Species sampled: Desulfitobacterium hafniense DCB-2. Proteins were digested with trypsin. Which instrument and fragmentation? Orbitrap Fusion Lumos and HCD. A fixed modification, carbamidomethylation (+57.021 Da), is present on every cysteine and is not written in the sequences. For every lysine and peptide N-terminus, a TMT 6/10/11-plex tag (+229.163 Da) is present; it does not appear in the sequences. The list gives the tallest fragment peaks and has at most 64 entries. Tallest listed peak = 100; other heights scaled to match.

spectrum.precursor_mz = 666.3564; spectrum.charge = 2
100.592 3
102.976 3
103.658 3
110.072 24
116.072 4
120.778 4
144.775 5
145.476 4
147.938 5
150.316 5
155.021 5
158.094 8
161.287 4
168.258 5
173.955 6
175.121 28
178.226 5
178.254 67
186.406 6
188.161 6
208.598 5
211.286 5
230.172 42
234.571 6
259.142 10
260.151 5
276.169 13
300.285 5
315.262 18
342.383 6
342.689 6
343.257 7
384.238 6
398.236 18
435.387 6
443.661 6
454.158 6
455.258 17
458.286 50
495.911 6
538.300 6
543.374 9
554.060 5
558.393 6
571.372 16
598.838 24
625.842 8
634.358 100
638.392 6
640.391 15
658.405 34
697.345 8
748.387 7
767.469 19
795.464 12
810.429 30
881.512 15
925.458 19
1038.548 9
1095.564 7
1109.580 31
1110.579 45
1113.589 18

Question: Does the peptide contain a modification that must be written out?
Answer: Yes. Modification(s): oxidation on M7.

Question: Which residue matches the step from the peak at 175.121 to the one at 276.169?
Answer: For a gap of 101.048, the match is threonine (T), with residue mass 101.048.

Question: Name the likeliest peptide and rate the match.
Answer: IDLSHNM[+15.9949]TR
Match confidence: almost certain, 99%

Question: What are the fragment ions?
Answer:
- y1, 175.121
- y2, 276.169
- b1, 343.257
- b2, 458.286
- b3, 571.372
- b4, 658.405
- b5, 795.464
- b5++, 398.236
- b6++, 455.258
- y1-NH3, 158.094
- y2-NH3, 259.142
- y6-CH4SO, 697.345
- y7-CH4SO, 810.429
- y8-CH4SO, 925.458
- b4-H2O, 640.391
- a1, 315.262
- a3, 543.374
- a5, 767.469
- p-CH4SO++, 634.358
- imm H, 110.072
- cleaved tag, 230.172

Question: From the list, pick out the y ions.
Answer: y1 and y2.